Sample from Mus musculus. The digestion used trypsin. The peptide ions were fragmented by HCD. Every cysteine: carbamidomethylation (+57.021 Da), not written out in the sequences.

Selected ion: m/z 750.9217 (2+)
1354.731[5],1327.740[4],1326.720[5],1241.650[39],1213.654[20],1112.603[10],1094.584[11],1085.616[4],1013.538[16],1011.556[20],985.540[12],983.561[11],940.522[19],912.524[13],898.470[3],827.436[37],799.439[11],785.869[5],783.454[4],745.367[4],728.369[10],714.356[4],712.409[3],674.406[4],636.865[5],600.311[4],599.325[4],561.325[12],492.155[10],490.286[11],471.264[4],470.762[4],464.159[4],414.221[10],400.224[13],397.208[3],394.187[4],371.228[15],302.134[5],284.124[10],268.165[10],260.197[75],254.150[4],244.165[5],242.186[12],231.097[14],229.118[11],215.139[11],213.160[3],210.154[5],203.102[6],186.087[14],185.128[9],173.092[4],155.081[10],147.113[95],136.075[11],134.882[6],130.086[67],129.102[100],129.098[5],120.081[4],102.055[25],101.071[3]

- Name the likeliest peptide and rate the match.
  LDSQRGAVIATELK 0.99

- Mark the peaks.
  - 129.102: y1-H2O
- 147.113: y1
- 260.197: y2
- 130.086: y1-NH3
- 1241.650: b12
- 827.436: b8
- 102.055: imm(E)
- 1213.654: a12
- 1011.556: b10
- 940.522: b9
- 371.228: y3-H2O
- 231.097: internal TE
- 912.524: a9
- 561.325: y5
- 242.186: y2-H2O
- 490.286: y4
- 1094.584: b11-H2O
- 983.561: a10
- 799.439: a8
- 229.118: b2
- 728.369: b7
- 414.221: b8^2+
- 155.081: internal AT-H2O
- 284.124: internal ATE-H2O
- 1112.603: b11
- 185.128: internal IA
- 203.102: internal TE-CO
- 302.134: internal ATE
- 636.865: y12^2+
- 1354.731: b13
- 471.264: b9^2+ M+1
- 674.406: y6
- 470.762: b9^2+
- 600.311: b5
- 173.092: internal AT
- 213.160: internal VI
- 101.071: imm(Q)

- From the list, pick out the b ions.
  b2, b5, b7, b8, b9, b10, b11, b12 and b13.

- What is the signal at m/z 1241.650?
  m/z: 1241.650 | Ion: b12 | Description: the first 12 residues (LDSQRGAVIATE), charge 1+

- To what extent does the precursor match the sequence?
  Error -1.3 ppm vs. calculated m/z 750.9227.